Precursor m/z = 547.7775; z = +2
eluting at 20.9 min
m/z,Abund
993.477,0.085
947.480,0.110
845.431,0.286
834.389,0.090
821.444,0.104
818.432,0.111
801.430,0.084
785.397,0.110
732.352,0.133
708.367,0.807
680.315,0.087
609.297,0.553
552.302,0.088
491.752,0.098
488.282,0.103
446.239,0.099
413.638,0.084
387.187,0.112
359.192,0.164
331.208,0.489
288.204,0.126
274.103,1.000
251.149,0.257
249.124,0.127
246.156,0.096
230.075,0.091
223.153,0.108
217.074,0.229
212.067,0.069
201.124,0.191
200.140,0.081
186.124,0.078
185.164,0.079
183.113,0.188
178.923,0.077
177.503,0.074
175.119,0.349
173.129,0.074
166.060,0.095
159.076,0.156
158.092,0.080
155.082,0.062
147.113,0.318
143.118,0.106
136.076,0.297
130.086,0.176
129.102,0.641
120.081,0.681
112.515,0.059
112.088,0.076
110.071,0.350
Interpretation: TGDIVYDVGR
Estimated probability: 99%
PTMs: none
Monoisotopic mass: 1093.5404 Da
Precursor error: +0.1 ppm
Explained intensity: 42%
Backbone bonds with an ion: 7 of 9
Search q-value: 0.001
Protein: Metal-dependent protein hydrolase (H312_01351, A0A059F1Z5)
Position in protein: 41-50
Organism: Anncaliia algerae
Precursor neutral mass: 1093.540 Da
Order not fixed by the main ion series: T1-G2, V8-G9
Fragment matches:
112.088: imm R-NH3
136.076: imm Y
158.092: y1-NH3+
159.076: b2+
175.119: y1+
274.103: b3+
331.208: y3+
359.192: a4+
387.187: b4+
446.239: y4+
609.297: y5+
708.367: y6+
821.444: y7+

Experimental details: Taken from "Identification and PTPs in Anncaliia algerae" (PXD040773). The sample analysed here came from Anncaliia algerae. Experimental condition: material: purified polar tubes from germinated spores; extract: 2.5% SDS extract. Digested with trypsin. Fragmentation by HCD; spectra measured on Q Exactive HF.